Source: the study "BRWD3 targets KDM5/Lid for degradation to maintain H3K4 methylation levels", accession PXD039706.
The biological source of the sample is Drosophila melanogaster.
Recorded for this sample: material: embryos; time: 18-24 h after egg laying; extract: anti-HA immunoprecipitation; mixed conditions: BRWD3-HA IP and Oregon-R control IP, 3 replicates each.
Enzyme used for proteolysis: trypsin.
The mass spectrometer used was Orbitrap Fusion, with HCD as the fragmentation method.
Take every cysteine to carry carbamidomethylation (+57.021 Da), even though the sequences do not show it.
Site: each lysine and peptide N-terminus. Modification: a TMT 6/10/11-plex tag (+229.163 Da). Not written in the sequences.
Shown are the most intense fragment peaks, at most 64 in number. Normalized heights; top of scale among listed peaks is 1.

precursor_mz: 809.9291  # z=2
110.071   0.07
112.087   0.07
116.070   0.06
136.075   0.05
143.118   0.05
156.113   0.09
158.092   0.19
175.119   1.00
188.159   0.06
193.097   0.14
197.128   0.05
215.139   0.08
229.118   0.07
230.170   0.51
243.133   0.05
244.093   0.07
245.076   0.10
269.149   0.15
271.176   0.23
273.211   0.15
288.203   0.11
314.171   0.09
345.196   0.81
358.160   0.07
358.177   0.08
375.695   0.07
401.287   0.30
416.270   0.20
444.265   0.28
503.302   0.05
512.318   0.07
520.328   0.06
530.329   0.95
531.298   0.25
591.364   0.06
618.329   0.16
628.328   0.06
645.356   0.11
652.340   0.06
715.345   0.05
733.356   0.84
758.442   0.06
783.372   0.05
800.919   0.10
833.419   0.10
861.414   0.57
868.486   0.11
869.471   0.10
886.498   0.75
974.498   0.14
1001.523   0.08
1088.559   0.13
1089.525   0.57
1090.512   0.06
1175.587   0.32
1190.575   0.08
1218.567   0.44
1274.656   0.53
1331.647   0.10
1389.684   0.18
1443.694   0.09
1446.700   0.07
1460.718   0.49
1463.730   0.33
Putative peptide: DVSSDQLDEILR
P(correct): 0.99
Next best: none
Modifications: only the fixed ones
Monoisotopic mass: 1617.8413 Da
Error: +1.5 ppm
Backbone bonds with an ion: 11 of 11
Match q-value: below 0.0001
Neutral mass: 1617.844 Da
Fragment matches: y1 at 175.119, y4 at 530.329, b5 at 733.356, b1 at 345.196, y7 at 886.498, b8 at 1089.525, b6 at 861.414, y11 at 1274.656, cleaved tag at 230.170, b9 at 1218.567, y10 at 1175.587, y3 at 401.287, b2 at 444.265, b3 at 531.298, y2-NH3 at 271.176, a2 at 416.270, y1-NH3 at 158.092, b4 at 618.329, b7 at 974.498, y9 at 1088.559, y5 at 645.356, y2 at 288.203, y7-H2O at 868.486, int DE at 245.076, parent-H2O(2+) at 800.919, b10 at 1331.647, y7-NH3 at 869.471, a6 at 833.419, a9 at 1190.575, int EI-CO at 215.139, y8 at 1001.523, Imm-R-NH3 at 112.087, int DQ at 244.093, y4-H2O at 512.318, int LD at 229.118, int LDE at 358.160, y6 at 758.442, y5-NH3 at 628.328, b5-H2O at 715.345, a3 at 503.302, int EI at 243.133